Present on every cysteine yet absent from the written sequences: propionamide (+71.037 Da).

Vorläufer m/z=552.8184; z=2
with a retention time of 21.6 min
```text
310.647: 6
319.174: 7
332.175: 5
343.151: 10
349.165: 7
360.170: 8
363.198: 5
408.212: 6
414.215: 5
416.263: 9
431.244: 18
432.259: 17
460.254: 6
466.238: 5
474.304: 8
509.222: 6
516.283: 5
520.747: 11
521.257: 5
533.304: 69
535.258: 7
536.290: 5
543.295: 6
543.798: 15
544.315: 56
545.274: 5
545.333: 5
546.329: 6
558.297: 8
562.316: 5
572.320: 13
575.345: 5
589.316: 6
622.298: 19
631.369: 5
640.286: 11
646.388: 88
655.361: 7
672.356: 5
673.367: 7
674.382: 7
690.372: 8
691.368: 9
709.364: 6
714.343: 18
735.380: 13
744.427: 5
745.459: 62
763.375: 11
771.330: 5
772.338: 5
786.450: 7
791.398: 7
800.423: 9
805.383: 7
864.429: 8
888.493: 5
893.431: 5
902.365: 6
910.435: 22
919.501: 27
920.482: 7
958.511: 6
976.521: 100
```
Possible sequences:
#1 KGCVITISGR 99%
PTMs: only the fixed ones
Molecular formula: C46H85N15O14S
Monoisotopic mass: 1103.6121 Da
Explained intensity: 52%
Bonds covered: 7 of 9
Species: Homo sapiens
Precursor neutral mass: 1103.622 Da
Fragment annotation: y3 at 319.17, y4 at 432.26, y5 at 533.30, y6 at 646.39, y7 at 745.46, y8 at 919.50, y8²⁺ at 460.25, y9 at 976.52, b3 at 360.17, b5 at 572.32, b6 at 673.37, b7 at 786.45, y5-NH3 at 516.28, y9-H2O at 958.51, b6-H2O at 655.36, a3 at 332.18, precursor-H2O²⁺ at 543.80

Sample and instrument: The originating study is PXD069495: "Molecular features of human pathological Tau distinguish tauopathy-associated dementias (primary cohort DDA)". Species of origin: Homo sapiens. Sample details: material: cerebral cortex; clinical group: chronic traumatic encephalopathy; extract: sarkosyl-insoluble fraction. The peptides result from digestion with trypsin. Instrument used: timsTOF Pro.